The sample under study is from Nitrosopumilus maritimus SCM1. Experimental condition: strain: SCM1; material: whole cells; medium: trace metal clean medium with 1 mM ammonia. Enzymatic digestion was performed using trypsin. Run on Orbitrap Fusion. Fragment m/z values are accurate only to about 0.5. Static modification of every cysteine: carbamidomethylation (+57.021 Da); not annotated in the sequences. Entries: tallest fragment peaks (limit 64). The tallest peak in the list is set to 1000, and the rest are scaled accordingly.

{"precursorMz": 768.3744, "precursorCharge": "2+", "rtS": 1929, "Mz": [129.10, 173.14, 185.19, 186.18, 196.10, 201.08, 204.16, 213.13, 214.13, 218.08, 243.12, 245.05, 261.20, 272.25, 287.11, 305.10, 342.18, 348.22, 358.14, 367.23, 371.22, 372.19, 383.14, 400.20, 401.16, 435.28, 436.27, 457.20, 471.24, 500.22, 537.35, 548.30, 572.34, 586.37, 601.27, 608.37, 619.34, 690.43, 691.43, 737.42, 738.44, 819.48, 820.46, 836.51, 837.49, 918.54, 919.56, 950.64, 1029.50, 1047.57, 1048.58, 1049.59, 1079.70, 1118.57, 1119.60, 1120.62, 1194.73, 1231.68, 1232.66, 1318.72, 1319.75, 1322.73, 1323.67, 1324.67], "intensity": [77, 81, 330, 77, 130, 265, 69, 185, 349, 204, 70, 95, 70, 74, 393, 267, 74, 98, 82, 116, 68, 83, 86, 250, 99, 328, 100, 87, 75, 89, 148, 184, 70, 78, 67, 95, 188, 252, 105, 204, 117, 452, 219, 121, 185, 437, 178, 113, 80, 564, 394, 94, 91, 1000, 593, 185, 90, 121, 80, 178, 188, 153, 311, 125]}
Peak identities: 1118.57 y11, 1119.60 y11 isotope, 1047.57 y10, 819.48 y8, 918.54 y9, 1048.58 y10 isotope, 287.11 b3-H2O, 435.28 y4, 305.10 b3, 690.43 y7, 400.20 b4-H2O, 820.46 y8 isotope, 218.08 b2, 619.34 y6, 548.30 y5, 1318.72 y13, 919.56 y9 isotope, 1231.68 y12, 691.43 y7 isotope, 436.27 y4 isotope, 348.22 y3, 1232.66 y12 isotope, 129.10 y1-H2O, 471.24 b5-H2O, 261.20 y2, 243.12 y2-H2O
Peptide candidates:
  GCSIAEVEAALSSNK	99%
Mods: only the fixed ones | Elemental formula: C62H106N18O25S | Explained intensity: 58% | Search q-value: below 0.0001 | From protein: Multifunctional fusion protein (rpo1C, A9A460) | Position in protein: 1048-1062 | Observed mass: 1534.734 Da | Order not fixed by the main ion series: G1-C2, N14-K15